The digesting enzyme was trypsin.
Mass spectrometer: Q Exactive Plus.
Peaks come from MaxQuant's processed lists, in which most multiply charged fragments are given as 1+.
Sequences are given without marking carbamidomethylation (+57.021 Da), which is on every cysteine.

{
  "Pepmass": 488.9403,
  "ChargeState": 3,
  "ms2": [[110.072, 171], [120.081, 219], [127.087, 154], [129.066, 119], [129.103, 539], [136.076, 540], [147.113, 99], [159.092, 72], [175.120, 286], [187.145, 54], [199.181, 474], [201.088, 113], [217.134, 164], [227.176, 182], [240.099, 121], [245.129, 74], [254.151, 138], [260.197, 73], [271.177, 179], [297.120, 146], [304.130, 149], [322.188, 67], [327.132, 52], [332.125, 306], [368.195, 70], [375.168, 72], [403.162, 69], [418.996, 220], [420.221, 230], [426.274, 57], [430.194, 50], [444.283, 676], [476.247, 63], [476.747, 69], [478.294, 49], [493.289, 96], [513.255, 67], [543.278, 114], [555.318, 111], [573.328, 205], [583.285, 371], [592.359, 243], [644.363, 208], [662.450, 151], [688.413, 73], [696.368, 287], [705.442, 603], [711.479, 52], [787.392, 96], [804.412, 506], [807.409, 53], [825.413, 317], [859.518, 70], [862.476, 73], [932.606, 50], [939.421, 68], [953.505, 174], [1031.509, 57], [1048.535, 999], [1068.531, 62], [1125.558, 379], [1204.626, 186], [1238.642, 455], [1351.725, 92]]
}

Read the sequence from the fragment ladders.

A neutral mass of 1463.799 Da follows from the precursor at m/z 488.9403 with charge 3+.

y ions, from the C-terminus, starting at water plus a proton (19.018):
y1 175.120: +156.102 = R
y ion 420.221: +245.101 = possibly M + N (order not shown)
y ion 583.285: +163.064 = Y
y ion 696.368: +113.083 = L/I
y ion 825.413: +129.045 = E
y ion 953.505: +128.092 = K
y ion 1068.531: +115.026 = D
y ion 1125.558: +57.027 = G
y ion 1238.642: +113.084 = L/I
y ion 1351.725: +113.083 = L/I
Last y ion to whole peptide (MH+): 113.08 = L/I

These steps get as far as LLLGDKELY<245.101>R, leaving the gaps open. I and L are not distinguished.

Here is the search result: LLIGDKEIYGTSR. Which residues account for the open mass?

Gap 245.101 -> GTS (245.101)
Whole peptide: calculated 1463.798 Da, measured 1463.799.

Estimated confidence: 0.99
Explained peaks: imm Y at 136.076; y1 at 175.120; a2 at 199.181; b2 at 227.176; y4 at 420.221; int. GDKE at 430.194; y5 at 583.285; y6 at 696.368; y7-18 at 807.409; y7 at 825.413; y8 at 953.505; y9 at 1068.531; y10 at 1125.558; y11 at 1238.642; y12 at 1351.725